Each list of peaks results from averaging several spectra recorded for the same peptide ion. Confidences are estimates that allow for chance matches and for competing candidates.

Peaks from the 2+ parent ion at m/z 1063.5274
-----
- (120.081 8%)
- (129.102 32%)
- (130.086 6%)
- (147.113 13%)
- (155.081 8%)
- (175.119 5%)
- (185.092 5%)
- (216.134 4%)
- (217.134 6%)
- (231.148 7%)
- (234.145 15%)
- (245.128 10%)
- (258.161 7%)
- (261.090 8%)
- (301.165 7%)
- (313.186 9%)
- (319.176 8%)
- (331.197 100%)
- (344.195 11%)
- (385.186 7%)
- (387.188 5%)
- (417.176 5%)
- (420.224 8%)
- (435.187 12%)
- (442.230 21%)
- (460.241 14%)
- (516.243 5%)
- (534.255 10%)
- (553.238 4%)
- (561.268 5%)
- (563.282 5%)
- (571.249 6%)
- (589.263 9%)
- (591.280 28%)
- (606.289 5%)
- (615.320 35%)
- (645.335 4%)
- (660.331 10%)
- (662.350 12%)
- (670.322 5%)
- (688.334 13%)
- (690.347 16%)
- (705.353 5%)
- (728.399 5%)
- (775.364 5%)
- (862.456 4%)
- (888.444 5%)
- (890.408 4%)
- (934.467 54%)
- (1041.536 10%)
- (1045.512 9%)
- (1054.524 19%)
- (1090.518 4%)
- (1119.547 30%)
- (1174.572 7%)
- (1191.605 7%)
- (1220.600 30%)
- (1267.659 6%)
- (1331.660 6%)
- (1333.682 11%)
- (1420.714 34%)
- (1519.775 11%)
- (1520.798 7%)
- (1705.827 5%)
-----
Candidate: KFTGE[Carboxy]VSLTGQPFVMEPSK (high)
Intensity explained: 70%
Protein's organism: Escherichia coli
Order not fixed by the main ion series: K1-E5, G10-Q11, P12-F13
Peak assignments: 331.20 = y3, 934.47 = y8, 1420.71 = y13, 129.10 = y1-H2O, 1220.60 = y11, 1119.55 = y10, 591.28 = y5, 442.23 = y4-H2O, 1054.52 = prec-H2O++, 690.35 = y6, 234.15 = y2, 460.24 = y4, 147.11 = y1, 688.33 = b6-H2O, 344.20 = internal PFV, 1333.68 = y12, 1519.78 = y14, 245.13 = internal PF, 1045.51 = y9-NH3, 313.19 = y3-H2O, 589.26 = b5-H2O, 120.08 = imm(F), 261.09 = internal ME, 1174.57 = b11-H2O, 1520.80 = y14 iso1, 258.16 = b2-H2O, 217.13 = internal PF-CO, 130.09 = y1-NH3, 185.09 = internal PS, 888.44 = b8-H2O, 775.36 = b7-H2O, 216.13 = y2-H2O

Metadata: The sample was prepared from Escherichia coli. The data were collected using HCD fragmentation.